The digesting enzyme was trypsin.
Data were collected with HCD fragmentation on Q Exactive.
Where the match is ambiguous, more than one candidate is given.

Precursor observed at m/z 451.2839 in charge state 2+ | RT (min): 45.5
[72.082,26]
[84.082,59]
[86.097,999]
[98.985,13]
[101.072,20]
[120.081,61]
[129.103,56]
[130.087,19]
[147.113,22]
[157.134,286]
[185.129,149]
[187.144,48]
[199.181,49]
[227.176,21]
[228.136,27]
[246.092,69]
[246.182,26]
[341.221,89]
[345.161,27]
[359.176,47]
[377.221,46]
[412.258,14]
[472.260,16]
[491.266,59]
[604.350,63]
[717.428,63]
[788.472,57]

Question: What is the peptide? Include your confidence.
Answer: LALINMVK - firm

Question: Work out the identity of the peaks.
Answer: 72.082 -> Imm-V; 84.082 -> Imm-K-17; 86.097 -> Imm-L/I; 129.103 -> y1-18; 130.087 -> y1-17; 147.113 -> y1; 157.134 -> a2; 185.129 -> b2; 199.181 -> int LI-28; 227.176 -> int LI; 228.136 -> int IN; 246.092 -> int NM; 246.182 -> y2; 341.221 -> int LIN; 345.161 -> int NMV; 359.176 -> int INM; 377.221 -> y3; 412.258 -> int ALIN; 472.260 -> int LINM; 491.266 -> y4; 604.350 -> y5; 717.428 -> y6; 788.472 -> y7

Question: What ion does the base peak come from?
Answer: Assignment for m/z 86.097: Imm-L/I, i.e. the immonium ion of leucine or isoleucine.

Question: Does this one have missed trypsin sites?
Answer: Zero.